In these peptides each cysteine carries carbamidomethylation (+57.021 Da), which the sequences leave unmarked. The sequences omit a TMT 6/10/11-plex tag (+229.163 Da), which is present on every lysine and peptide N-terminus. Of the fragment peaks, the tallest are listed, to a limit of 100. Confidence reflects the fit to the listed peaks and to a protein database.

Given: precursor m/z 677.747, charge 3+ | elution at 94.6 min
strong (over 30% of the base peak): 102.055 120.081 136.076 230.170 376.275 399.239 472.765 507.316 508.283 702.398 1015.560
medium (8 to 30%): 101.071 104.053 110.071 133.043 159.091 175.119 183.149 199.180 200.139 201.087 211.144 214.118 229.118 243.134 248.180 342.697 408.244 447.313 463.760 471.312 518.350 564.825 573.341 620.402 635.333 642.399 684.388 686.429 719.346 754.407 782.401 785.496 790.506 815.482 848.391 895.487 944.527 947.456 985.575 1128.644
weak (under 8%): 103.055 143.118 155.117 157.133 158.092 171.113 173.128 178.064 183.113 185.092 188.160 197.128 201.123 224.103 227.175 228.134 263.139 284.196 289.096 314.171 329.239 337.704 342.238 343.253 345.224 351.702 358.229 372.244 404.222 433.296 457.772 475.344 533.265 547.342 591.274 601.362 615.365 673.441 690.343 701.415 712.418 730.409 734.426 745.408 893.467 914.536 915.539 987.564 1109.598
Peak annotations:
imm. E 102.06
imm. M 104.05
intact tag 230.17
internal-ILG 284.20
internal-LEA 314.17
b2 358.23
y1 376.28
b3 471.31
y2 507.32
b5 615.37
y3 620.40
b6-H2O 684.39
b6 702.40
y5 790.51
b7 815.48
b8 944.53
a9 987.56
b9 1015.56
b10 1128.64
Ranked matches:
- GALSGSLEALILGLMK	99%
Elemental formula: C86[13C]8H165N19[15N]2O25S; Share of listed intensity explained: 35%; Organism: Oreochromis niloticus; Order taken from the database: G1-A2, S4-G5, L12-G13

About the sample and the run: Species sampled: Oreochromis niloticus niloticus. Tissue lysis in urea/SDS, reduction, alkylation, trypsin digestion, TMT labelling, pooling, high-pH reversed-phase fractionation, then nanoLC C18 with Q Exactive MS/MS (m/z 350-1300). Recorded for this sample: fraction: 10. Digestion: trypsin. Data were collected with HCD fragmentation on Q Exactive.